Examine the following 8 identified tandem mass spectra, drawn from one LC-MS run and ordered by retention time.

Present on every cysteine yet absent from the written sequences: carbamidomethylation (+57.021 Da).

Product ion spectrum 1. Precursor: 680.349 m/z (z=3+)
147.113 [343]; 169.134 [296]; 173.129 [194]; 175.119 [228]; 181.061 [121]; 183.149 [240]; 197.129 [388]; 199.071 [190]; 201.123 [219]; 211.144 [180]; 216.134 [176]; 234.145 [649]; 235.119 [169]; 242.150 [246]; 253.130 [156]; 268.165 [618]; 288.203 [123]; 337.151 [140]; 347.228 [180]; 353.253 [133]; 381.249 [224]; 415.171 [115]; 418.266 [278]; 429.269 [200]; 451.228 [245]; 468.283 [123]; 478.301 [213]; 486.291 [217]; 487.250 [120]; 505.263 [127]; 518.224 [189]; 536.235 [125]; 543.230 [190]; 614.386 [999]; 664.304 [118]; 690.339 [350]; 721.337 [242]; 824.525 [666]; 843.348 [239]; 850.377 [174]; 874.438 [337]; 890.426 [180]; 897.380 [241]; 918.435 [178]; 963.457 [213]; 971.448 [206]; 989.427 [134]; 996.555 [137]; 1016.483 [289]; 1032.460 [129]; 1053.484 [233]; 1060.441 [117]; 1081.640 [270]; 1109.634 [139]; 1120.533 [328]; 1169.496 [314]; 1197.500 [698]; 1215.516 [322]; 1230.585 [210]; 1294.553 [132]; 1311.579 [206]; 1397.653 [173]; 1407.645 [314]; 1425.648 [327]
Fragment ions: 147.113 = y1 +K | 234.145 = y2 +S | 347.228 = y3 +L | 418.266 = y4 +A | 614.386 = y6 +PV | 824.525 = y8 +PL | 536.235 = b4 | 1215.516 = b10 | 1425.648 = b12 +PL | 216.134 = y2-H2O | 201.123 = y4-NH3++ | 518.224 = b4-H2O | 897.380 = b8-H2O | 1060.441 = b9-H2O | 1197.500 = b10-H2O | 1294.553 = b11-H2O | 1407.645 = b12-H2O | 1397.653 = a12 | 268.165 = int PVA | 381.249 = int LPVA | 415.171 = int HNY | 468.283 = int PVALS | 478.301 = int PLPVA
ID: EDKYGAHNYHPLPVALSK
Reliability: good
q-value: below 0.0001

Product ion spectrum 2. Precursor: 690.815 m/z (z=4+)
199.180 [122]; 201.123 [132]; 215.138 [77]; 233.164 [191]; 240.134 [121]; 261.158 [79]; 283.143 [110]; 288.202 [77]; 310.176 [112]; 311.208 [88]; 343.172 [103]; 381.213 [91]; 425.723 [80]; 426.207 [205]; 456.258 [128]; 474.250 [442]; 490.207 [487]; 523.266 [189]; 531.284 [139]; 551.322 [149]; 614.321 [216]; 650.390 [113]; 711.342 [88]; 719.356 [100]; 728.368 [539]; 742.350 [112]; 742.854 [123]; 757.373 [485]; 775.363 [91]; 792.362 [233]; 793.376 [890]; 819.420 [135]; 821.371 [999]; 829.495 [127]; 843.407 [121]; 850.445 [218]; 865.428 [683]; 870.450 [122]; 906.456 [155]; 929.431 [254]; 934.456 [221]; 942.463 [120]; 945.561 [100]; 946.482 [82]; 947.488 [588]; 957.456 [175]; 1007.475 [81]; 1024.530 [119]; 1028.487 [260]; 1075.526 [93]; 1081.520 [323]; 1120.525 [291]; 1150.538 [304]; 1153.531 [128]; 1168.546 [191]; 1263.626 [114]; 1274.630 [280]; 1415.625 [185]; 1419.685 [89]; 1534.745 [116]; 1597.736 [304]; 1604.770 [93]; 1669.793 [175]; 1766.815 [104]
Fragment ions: 531.284 = y4 | 792.362 = y6 +NM(ox) | 929.431 = y7 +H | 343.172 = b3 +RGE | 490.207 = b4 +M(ox) | 821.371 = b7 +PPH | 934.456 = b8 +I | 1081.520 = b9 +F | 1168.546 = b10 +S | 742.350 = b13++ +ISD | 1597.736 = b14 +N | 614.321 = y5-CH4SO | 728.368 = y6-CH4SO | 865.428 = y7-CH4SO | 1028.487 = y8-CH4SO | 1415.625 = y12-CH4SO | 426.207 = b4-CH4SO | 757.373 = b7-CH4SO | 870.450 = b8-CH4SO | 1150.538 = b10-H2O | 1263.626 = b11-H2O | 1604.770 = b15-CH4SO | 793.376 = a7 | 906.456 = a8 | 742.854 = b13++ isotope
ID: RGEM(ox)PPHIFSISDNAYHNM(ox)LQDR
Reliability: good
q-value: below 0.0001

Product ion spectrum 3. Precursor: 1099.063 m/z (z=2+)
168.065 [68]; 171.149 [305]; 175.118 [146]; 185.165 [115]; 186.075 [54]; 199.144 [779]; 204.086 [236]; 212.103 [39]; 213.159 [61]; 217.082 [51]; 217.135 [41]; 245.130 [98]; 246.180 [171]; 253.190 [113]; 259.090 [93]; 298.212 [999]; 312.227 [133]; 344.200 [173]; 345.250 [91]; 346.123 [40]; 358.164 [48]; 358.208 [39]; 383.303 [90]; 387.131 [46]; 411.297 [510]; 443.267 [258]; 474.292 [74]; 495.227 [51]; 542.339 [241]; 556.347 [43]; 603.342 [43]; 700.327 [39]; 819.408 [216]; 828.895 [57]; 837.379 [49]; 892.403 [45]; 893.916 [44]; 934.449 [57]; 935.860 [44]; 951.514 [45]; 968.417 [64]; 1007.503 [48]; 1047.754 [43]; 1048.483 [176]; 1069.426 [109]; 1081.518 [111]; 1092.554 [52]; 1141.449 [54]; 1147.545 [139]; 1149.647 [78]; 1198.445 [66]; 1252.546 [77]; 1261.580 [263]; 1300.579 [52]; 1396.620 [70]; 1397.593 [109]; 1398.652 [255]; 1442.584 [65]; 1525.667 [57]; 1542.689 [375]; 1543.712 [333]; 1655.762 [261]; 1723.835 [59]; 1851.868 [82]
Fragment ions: 246.180 = y2 +VK | 345.250 = y3 +V | 474.292 = y4 +E | 603.342 = y5 +E | 819.408 = y7 +SE | 934.449 = y8 +D | 1048.483 = y9 +N | 1147.545 = y10 +V | 1261.580 = y11 +N | 1398.652 = y12 +H | 1542.689 = y14 +GS | 893.916 = y16++ +MI | 199.144 = b2 +VV | 298.212 = b3 +V | 411.297 = b4 +I | 542.339 = b5 +M | 1149.647 = b11 | 1723.835 = b16 | 1525.667 = y14-NH3 | 171.149 = a2 | 383.303 = a4 | 185.165 = int VI-CO | 213.159 = int VI | 217.082 = int SE | 217.135 = int IM-CO | 245.130 = int IM | 259.090 = int EE | 312.227 = int VVI | 344.200 = int VIM | 346.123 = int SEE | 358.164 = int EEV | 443.267 = int VVIM
ID: VVVIMIGSHNVNDSEEEVVK
Reliability: firm
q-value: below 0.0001

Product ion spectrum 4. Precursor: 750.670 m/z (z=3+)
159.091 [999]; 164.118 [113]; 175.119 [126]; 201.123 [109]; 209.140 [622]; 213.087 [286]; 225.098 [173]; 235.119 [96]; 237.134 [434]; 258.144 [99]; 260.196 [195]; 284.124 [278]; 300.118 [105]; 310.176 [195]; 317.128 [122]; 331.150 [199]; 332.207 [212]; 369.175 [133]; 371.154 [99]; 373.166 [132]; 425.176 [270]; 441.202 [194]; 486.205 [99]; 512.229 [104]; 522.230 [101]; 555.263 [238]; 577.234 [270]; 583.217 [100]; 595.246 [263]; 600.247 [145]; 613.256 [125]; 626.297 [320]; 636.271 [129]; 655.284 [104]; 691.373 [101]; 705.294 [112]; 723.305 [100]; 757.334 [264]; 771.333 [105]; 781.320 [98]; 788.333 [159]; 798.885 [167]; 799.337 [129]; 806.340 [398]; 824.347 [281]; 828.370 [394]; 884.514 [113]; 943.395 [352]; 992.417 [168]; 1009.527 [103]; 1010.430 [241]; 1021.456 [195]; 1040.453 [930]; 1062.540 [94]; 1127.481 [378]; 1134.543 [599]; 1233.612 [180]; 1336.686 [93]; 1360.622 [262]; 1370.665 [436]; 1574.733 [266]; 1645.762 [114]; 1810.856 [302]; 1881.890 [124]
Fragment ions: 310.176 = y2 +YK | 555.263 = y4 +NM | 626.297 = y5 +A | 757.334 = y6 +M | 828.370 = y7 +A | 943.395 = y8 +D | 1040.453 = y9 +P | 1127.481 = y10 +S | 636.271 = b6 | 723.305 = b7 +S | 824.347 = b8 +T | 1010.430 = b9 +W | 331.150 = b3-H2O | 705.294 = b7-H2O | 806.340 = b8-H2O | 992.417 = b9-H2O | 284.124 = int PDA | 300.118 = int SPD | 317.128 = int MAN | 371.154 = int SPDA | 425.176 = int HSAE | 522.230 = int PHSAE | 159.091 = imm. W
ID: NPHSAESTWLSPDAMANMYK
Reliability: firm
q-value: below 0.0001

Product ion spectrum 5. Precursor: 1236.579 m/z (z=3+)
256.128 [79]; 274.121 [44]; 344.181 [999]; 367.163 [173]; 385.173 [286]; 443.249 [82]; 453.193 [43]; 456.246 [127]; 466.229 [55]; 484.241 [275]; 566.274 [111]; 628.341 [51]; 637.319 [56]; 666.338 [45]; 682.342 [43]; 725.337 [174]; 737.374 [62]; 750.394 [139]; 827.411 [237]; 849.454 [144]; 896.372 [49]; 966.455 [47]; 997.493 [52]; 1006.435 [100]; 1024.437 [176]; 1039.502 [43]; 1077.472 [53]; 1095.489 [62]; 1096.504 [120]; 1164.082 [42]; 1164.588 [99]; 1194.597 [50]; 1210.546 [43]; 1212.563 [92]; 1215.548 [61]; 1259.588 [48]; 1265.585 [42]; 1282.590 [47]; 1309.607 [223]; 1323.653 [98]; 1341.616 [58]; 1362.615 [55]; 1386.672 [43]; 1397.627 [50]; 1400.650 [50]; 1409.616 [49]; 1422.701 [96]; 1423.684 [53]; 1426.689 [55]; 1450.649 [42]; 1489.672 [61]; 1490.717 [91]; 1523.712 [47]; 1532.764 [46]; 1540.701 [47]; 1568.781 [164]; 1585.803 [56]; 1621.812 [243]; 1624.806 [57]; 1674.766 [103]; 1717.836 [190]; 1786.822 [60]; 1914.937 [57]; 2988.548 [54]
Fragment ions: 344.181 = y3 +PVE | 443.249 = y4 +V | 827.411 = y8 | 637.319 = b6 | 750.394 = b7 +L | 849.454 = b8 +V | 1212.563 = b11 +M(ox)TD | 1341.616 = b12 +E | 1786.822 = b16 | 1914.937 = b18 +AG | 1489.672 = b31++ | 1282.590 = b26-NH3++ | 256.128 = int APS | 385.173 = int PGTE | 453.193 = int PSHM | 484.241 = int PGTEV | 566.274 = int PSHML
ID: IAPSHMLVM(ox)TDEGFQIAGAAEGGGHSAASAPGTEVPVE
Reliability: good
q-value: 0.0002

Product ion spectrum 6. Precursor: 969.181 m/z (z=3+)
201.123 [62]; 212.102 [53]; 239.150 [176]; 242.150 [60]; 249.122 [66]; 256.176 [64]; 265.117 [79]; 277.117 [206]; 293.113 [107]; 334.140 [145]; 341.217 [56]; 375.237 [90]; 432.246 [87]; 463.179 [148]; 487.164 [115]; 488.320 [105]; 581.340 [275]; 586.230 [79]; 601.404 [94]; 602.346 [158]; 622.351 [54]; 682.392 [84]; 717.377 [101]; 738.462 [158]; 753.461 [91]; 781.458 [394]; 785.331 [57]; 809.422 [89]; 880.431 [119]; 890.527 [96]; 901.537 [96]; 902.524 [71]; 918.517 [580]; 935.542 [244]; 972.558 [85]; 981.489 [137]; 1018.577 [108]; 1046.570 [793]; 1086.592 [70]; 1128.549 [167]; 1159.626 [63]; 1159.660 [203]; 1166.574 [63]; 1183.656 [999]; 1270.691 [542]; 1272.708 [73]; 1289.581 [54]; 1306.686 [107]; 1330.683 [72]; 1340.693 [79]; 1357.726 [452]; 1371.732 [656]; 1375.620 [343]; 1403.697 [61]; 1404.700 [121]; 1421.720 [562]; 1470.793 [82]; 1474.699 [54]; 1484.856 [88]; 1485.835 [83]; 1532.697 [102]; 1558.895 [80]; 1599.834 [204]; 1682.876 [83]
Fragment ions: 375.237 = y3 +VTR | 488.320 = y4 +I | 601.404 = y5 +L | 738.462 = y6 +H | 901.537 = y7 +Y | 972.558 = y8 +A | 1086.592 = y9 +N | 1183.656 = y10 +P | 1270.691 = y11 +S | 1371.732 = y12 +T | 1599.834 = y14 +DL | 256.176 = b2 +VR | 581.340 = b5 +PLD | 682.392 = b6 +T | 781.458 = b7 +V | 918.517 = b8 +H | 1046.570 = b9 +Q | 1159.660 = b10 +L | 1306.686 = b11 +M(ox) | 1421.720 = b12 +D | 1682.876 = y15-CH4SO | 239.150 = b2-NH3 | 1357.726 = b12-CH4SO | 1403.697 = b12-H2O | 1404.700 = b12-NH3 | 809.422 = b14-H2O++ | 753.461 = a7 | 1018.577 = a9 | 201.123 = int TV | 212.102 = int PN | 242.150 = int QL
ID: VRPLDTVHQLM(ox)DLTSPNAYHLIVTR
Reliability: firm
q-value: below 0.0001
Probably mixed in: ADFEVSCFTYDGIDAVK [z=2] - 334.140 = b3 | 432.246 = y4 | 463.179 = b4 | 717.377 = y7 | 981.489 = y9 | 1128.549 = y10 | 1375.620 = y12

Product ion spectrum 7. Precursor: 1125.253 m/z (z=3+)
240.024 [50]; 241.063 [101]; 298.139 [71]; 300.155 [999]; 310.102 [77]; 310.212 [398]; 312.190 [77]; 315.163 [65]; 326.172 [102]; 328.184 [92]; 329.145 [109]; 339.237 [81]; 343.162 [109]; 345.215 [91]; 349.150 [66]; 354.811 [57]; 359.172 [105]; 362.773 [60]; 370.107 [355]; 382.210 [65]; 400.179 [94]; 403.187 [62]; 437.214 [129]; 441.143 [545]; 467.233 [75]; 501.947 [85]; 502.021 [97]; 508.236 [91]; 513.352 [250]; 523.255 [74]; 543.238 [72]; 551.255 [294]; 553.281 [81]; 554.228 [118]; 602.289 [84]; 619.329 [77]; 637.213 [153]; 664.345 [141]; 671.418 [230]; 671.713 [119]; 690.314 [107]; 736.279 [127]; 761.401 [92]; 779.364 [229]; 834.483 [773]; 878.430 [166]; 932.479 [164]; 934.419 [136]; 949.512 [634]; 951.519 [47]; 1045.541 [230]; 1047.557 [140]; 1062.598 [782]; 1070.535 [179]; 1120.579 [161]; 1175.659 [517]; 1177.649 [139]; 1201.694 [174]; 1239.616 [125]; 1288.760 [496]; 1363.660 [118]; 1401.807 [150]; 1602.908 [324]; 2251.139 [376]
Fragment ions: 513.352 = y4 | 671.418 = y6 +SA | 834.483 = y7 +Y | 949.512 = y8 +D | 1062.598 = y9 +L | 1175.659 = y10 +I | 1288.760 = y11 +L | 1602.908 = y14 +NSL | 300.155 = b3 +DLA | 932.479 = y8-NH3 | 1120.579 = b11-NH3 | 310.212 = int PIV | 326.172 = int DPI | 329.145 = int VND | 339.237 = int PLK | 343.162 = int EVN | 400.179 = int AVND
ID: DLAVNDPIVVTGSDM(ox)EVNSLLILDYSAPLKR
Reliability: good
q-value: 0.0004

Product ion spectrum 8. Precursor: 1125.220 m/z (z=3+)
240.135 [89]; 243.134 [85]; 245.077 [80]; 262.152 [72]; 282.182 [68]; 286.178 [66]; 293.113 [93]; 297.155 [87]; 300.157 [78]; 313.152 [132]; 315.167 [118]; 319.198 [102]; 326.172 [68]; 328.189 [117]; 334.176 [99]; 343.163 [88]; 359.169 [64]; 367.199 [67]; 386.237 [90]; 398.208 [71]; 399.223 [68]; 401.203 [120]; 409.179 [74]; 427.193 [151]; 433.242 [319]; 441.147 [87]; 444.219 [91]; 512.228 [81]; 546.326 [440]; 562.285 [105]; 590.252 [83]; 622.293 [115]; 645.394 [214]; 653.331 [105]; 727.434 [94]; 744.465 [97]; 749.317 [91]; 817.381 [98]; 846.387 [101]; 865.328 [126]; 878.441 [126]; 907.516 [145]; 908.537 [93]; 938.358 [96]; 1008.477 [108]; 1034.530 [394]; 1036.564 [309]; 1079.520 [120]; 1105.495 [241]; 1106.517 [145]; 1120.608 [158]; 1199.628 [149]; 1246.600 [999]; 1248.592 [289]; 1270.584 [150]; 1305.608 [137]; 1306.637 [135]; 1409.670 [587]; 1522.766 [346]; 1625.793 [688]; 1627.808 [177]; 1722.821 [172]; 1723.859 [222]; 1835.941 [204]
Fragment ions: 319.198 = y3 +TAK | 433.242 = y4 +N | 546.326 = y5 +L | 645.394 = y6 +V | 744.465 = y7 +V | 907.516 = y8 +Y | 1036.564 = y9 +E | 1199.628 = y10 +Y | 1625.793 = y14 | 334.176 = b3 +YGI | 562.285 = b5 +ID | 1105.495 = b9 | 1305.608 = b11 +IS | 727.434 = y7-NH3 | 313.152 = int PNT | 343.163 = int IDN | 399.223 = int GIID | 427.193 = int PNTN
ID: YGIIDNWNEISIVCAPNTNYEYVVLNTAK
Reliability: good
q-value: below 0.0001
Probably mixed in: QSVVISLLYPDIAIDEFGNR [z=2] - 315.167 = b3 | 622.293 = y5 | 1034.530 = y9 | 1246.600 = y11 | 1409.670 = y12

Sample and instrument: Sample origin: Schistosoma mansoni. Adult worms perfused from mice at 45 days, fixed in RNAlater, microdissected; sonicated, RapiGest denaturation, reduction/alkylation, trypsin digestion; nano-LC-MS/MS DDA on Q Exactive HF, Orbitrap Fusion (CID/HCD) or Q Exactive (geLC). Conditions of this sample: material: male posterior third (back end); time: adult, 45 days after mouse infection; sex: male. Proteolysis was carried out with trypsin.